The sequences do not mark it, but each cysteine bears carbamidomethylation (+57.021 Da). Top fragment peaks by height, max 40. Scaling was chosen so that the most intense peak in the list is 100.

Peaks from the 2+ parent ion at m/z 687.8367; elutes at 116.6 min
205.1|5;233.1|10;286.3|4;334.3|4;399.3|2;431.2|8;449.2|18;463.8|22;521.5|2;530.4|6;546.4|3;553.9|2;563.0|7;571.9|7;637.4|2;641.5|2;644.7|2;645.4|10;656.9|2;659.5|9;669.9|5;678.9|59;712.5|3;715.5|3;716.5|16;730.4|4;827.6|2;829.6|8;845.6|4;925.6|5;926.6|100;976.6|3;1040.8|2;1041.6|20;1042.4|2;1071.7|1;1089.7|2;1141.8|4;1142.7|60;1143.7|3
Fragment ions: 286.3: y2; 399.3: y3; 530.4: y4; 645.4: y5; 716.5: y6; 829.6: y7; 926.6: y8; 463.8: y8^2; 1041.6: y9; 521.5: y9^2; 1142.7: y10; 571.9: y10^2; 637.4: y11^2; 233.1: b2; 334.3: b3; 449.2: b4; 546.4: b5; 659.5: b6; 730.4: b7; 845.6: b8; 976.6: b9; 1089.7: b10; 563.0: y10-18^2; 431.2: b4-18; 641.5: b6-18; 712.5: b7-18; 205.1: a2; 678.9: prec-18^2; 1143.7: y10 13C
Top candidate: TMTDPIADMLTR[+10.0083]
P(correct): 0.99
Modifications: a heavy SILAC label on R12 | Formula: C50[13C]6H97N11[15N]4O20S2 | Precursor mass error: +2.2 ppm | Bond coverage: 10 of 11 | Taxon: Staphylococcus aureus | Measured neutral mass: 1373.659 Da | Residues whose order the peaks leave open: T11-R12

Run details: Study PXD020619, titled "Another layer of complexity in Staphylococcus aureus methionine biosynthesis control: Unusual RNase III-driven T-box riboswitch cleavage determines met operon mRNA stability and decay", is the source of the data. Sample organism: Staphylococcus aureus subsp. aureus str. Newman. Digestion of the proteins employed trypsin. Peptide fragmentation: CID. Fragment m/z values are accurate only to about 0.5.